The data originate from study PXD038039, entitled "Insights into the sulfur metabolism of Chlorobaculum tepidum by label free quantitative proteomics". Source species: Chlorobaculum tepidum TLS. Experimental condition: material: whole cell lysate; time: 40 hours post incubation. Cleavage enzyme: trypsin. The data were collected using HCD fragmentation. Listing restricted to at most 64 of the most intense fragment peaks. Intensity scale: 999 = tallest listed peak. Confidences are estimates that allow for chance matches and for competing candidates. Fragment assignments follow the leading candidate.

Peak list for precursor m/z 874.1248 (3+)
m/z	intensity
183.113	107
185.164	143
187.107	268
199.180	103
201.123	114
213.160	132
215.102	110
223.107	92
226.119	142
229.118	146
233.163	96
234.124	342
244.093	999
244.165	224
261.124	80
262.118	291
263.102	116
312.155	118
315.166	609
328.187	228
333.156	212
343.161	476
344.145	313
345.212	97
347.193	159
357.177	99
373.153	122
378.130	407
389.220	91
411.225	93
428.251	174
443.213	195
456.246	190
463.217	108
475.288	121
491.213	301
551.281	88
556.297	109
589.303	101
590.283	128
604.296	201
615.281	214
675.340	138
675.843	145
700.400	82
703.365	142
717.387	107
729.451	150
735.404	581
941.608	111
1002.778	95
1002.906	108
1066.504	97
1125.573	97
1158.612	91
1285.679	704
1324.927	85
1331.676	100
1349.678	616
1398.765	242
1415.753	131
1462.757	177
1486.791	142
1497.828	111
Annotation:
ion	m/z
y3 +AEK	347.193
y4 +K	475.288
y6 +PY	735.404
y11	1349.678
y11^2	675.340
y12 +L	1462.757
b3 +GAD	244.093
b4 +V	343.161
b5 +I	456.246
b11	1158.612
y6-H2O	717.387
y11-CH4SO	1285.679
y11-H2O	1331.676
y12-CH4SO	1398.765
y13-CH4SO	1497.828
a4	315.166
a5	428.251
int(DVI)	328.187
int(DDL)	344.145
int(PQM[Oxidation])	373.153
int(FDD)	378.130
int(PYK)	389.220
int(DDLV)	443.213
int(LFDD)	491.213
int(PYKAE)	589.303
int(PQM[Oxidation]LE)	615.281
y11^2 13C	675.843
Proposed peptide: GADVILFDDLVLPQM[Oxidation]LEPYKAEK
Est. probability: 0.90
Modified residues: oxidation on M15
Mass error: +0.8 ppm
Matched intensity: 61%
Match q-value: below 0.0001
Source protein: uroporphyrinogen-III C-methyltransferase (CT2238, Q8KAC5)
Taxon: Chlorobaculum tepidum
Neutral mass: 2619.353 Da
Probably co-isolated: NFAETDEVLASILTPK, charge 2, m/z 874.46; its peaks: y2 244.165, b2 262.118, b3 333.156, y3 345.212, y7 729.451, y9 941.608, y14 1486.791